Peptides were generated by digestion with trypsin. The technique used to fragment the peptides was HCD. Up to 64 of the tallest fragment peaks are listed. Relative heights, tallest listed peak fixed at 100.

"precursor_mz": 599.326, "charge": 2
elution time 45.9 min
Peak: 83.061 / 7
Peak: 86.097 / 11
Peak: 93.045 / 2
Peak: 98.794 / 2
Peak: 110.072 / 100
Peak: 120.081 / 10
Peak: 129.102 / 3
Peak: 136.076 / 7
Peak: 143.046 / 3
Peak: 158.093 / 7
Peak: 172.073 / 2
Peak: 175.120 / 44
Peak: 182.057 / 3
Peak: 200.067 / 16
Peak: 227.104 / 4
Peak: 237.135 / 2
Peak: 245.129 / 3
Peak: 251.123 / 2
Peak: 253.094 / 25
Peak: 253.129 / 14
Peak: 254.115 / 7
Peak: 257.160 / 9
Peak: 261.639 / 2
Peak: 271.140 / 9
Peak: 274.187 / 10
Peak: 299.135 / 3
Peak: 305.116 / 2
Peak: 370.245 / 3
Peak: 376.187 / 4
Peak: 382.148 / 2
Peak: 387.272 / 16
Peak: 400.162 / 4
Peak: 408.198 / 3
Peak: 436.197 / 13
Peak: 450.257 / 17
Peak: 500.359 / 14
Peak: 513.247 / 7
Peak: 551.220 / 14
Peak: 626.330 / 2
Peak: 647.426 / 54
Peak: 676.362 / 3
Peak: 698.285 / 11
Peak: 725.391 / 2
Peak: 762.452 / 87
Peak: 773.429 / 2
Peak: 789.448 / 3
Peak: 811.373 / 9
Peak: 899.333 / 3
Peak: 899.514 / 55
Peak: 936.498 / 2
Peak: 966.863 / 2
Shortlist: {"[Formyl]-NGVHDFILVR": "probable, 90%"}
Modifications: formylation on the N-terminus | Formula: C54H84N16O15 | Share of listed intensity explained: 88% | Bond coverage: 9 of 9 | Order taken from the database: none
Explained peaks:
110.07	Imm-H
762.45	y6
899.51	y7
647.43	y5
175.12	y1
253.09	int. HD
450.26	y7++
200.07	b2
387.27	y3
500.36	y4
551.22	b5
436.20	b4
86.10	Imm-L/I
698.29	b6
120.08	Imm-F
274.19	y2
271.14	a3
811.37	b7
257.16	y2-NH3
513.25	int. HDFI
158.09	y1-NH3
376.19	int. DFI
400.16	int. HDF
370.25	y3-NH3
143.05	b1
182.06	b2-H2O
408.20	a4
299.14	b3
237.14	int. VH
172.07	a2